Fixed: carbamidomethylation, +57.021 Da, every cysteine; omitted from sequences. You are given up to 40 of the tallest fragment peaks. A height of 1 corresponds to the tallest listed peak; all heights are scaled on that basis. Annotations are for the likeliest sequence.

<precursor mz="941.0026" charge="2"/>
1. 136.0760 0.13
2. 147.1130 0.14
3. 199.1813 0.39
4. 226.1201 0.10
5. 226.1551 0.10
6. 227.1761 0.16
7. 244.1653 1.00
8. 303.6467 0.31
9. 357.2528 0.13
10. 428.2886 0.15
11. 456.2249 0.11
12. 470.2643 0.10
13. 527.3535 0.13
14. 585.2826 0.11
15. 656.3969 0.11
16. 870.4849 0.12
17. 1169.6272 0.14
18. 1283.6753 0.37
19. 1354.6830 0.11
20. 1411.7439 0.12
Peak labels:
- 244.1653: y2
- 199.1813: a2
- 1283.6753: y12
- 227.1761: b2
- 428.2886: y4
- 1169.6272: y11
- 147.1130: y1
- 527.3535: y5
- 357.2528: y3
- 870.4849: y8
- 1411.7439: y13
- 656.3969: y6
- 470.2643: b4
- 226.1551: y2-H2O
Assignment: ILENQNDLADVEVALPK (99%)
Formula: C82H137N21O29; Calculated monoisotopic mass: 1879.9891 Da; Mass error: +0.8 ppm; Backbone bonds with an ion: 11 of 16; Residues whose order the peaks leave open: E3-N4, D7-A9, D10-V11

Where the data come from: This one is from Streptococcus mutans serotype C. Recorded for this sample: material: cytoplasmic membrane; medium: Terleckyj defined medium; genotype: srtA deletion. Protein cleavage by trypsin. Instrument = Q Exactive HF.